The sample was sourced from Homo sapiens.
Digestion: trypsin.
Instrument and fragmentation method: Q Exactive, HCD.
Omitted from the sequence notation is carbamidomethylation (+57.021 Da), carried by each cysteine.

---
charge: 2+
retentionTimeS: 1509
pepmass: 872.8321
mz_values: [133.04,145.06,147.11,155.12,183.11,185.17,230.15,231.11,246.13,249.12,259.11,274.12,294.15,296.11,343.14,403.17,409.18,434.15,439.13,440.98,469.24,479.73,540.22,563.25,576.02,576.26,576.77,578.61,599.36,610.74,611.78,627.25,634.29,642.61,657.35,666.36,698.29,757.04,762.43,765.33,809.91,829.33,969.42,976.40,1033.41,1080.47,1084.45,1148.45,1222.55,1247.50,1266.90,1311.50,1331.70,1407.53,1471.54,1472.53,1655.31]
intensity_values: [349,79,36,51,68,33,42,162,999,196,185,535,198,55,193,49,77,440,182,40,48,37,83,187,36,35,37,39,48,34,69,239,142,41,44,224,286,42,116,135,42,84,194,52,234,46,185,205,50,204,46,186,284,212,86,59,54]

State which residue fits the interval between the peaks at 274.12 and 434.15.
The residue matching the gap of 160.03 is cysteine (C) with carbamidomethylation, residue mass 160.03.

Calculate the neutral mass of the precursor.
Subtract 1.00728 from the m/z and multiply the result by 2: 1743.650 Da.

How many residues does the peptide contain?
Its length is 14 residues.

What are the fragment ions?
a_2 at 246.13 | b_2 at 274.12 | b_3 at 434.15 | a_1 at 133.04 | y_6 at 698.29 | y_5 at 627.25 | y_9 at 1033.41 | y_10 at 1148.45 | y_2 at 294.15 | y_9-CH4SO at 969.42 | y_5-CH4SO at 563.25 | y_11 at 1311.50 | y_10-CH4SO at 1084.45 | internal CYD at 439.13 | y_6-CH4SO at 634.29 | y_7-CH4SO at 765.33 | y_12 at 1471.54 | y_7 at 829.33 | y_4 at 540.22 | y_3 at 409.18 | y_8 at 976.40 | y_2-CH4SO at 230.15 | y_1 at 147.11

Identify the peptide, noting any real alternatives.
- CLCYDGFMASMDM[+15.9949]K - very high